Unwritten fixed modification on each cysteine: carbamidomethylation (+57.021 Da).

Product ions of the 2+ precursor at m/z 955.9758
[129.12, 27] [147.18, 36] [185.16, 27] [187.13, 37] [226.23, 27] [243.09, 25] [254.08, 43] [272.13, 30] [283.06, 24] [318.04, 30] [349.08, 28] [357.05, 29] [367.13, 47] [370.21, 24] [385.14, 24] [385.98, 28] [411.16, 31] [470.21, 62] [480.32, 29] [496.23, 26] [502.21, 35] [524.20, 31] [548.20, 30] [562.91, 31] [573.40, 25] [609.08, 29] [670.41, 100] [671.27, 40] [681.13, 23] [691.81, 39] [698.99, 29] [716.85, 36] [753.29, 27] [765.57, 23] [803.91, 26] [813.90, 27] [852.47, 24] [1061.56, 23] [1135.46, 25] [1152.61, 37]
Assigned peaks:
147.18: y1 +K
502.21: y4 +NQI
573.40: y5 +A
670.41: y6 +P
385.14: b4
129.12: y1-18
370.21: y3-18
753.29: y7-98
1061.56: y9-17
1152.61: y11-98
367.13: b4-18
480.32: b5-18
357.05: a4
671.27: y6 iso1
Potential peptides:
#1 IPSSIYGDNLT[+79.9663]PANQIK	almost certain
Elemental formula: C81H132N21O30P
Precursor error: +9.6 ppm
Matched intensity: 39%
Bond coverage: 5 of 16
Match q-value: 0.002
From protein: Kelch repeat-containing protein 1 (KEL1, P38853)
Protein positions: 594-610
Observed mass: 1909.937 Da
Residues whose order the peaks leave open: I1-S4, I5-T11, N14-I16

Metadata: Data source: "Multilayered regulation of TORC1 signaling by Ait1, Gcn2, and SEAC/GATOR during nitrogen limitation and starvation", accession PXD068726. The sample is from Saccharomyces cerevisiae. Digest: trypsin. Measured on Orbitrap Fusion Lumos. Fragment tolerance: 0.5 m/z.